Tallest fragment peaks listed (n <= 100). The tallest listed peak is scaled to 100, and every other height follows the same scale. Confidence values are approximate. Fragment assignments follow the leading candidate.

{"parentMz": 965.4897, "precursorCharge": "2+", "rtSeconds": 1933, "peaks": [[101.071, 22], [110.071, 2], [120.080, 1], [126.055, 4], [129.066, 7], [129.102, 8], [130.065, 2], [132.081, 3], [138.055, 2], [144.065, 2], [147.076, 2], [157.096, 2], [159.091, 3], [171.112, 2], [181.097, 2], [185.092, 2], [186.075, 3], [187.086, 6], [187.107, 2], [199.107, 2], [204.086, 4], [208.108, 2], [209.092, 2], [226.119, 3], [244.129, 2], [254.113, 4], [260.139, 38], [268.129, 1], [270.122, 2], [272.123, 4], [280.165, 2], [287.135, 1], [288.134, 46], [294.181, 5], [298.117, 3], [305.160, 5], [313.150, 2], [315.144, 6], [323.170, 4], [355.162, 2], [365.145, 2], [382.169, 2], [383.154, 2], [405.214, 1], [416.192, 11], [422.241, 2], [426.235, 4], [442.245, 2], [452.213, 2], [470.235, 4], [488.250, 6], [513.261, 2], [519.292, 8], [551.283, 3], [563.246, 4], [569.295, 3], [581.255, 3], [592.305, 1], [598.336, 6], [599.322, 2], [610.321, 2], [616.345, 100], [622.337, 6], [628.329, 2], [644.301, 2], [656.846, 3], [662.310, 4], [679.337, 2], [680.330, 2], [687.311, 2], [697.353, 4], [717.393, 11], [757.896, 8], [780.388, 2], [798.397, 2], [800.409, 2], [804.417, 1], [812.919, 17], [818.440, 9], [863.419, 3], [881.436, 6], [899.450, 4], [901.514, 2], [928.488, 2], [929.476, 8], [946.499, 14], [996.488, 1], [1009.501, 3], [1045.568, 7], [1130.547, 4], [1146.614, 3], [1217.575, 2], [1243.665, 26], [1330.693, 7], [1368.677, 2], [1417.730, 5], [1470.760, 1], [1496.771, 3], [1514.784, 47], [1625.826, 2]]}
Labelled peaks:
294.181 y(2)
422.241 y(3)
519.292 y(4)
616.345 y(5)
717.393 y(6)
818.440 y(7)
946.499 y(8)
1045.568 y(9)
1146.614 y(10)
1243.665 y(11)
622.337 y(11)^2
1330.693 y(12)
1417.730 y(13)
1514.784 y(14)
757.896 y(14)^2
288.134 b(2)
416.192 b(3)
687.311 b(6)
129.102 y(1)-H2O
405.214 y(3)-NH3
599.322 y(5)-NH3
928.488 y(8)-H2O
929.476 y(8)-NH3
656.846 y(12)-H2O^2
1496.771 y(14)-H2O
1625.826 y(15)-NH3
812.919 y(15)-H2O^2
270.122 b(2)-H2O
260.139 a(2)
157.096 internal-PS-CO
171.112 internal-PT-CO
181.097 internal-PT-H2O
185.092 internal-PS
199.107 internal-PT
226.119 internal-QP
254.113 internal-PSS-H2O
272.123 internal-PSS
313.150 internal-QPS
315.144 internal-WQ
323.170 internal-PPQ
426.235 internal-PTVQ
569.295 internal-PSSPTV
628.329 internal-PTVQTT
101.071 immonium Q
120.080 immonium F
159.091 immonium W
Peptide candidates:
1. TWQPSSPTVQTTPPQFK - 99%
Precursor error: +0.8 ppm | Explained intensity: 76% | Backbone bonds with an ion: 14 of 16 | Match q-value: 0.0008 | From protein: Activating signal cointegrator 1 complex subunit 2 homolog (LOC103508170, A0A1S3CZB2) | Protein positions: 206-222 | Order taken from the database: T1-W2, F16-K17

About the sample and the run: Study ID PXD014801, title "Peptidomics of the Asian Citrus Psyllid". Sample from Diaphorina citri. No enzymatic digestion preceded the measurement of these peptides. Measurements were performed with Orbitrap Fusion Lumos as the instrument.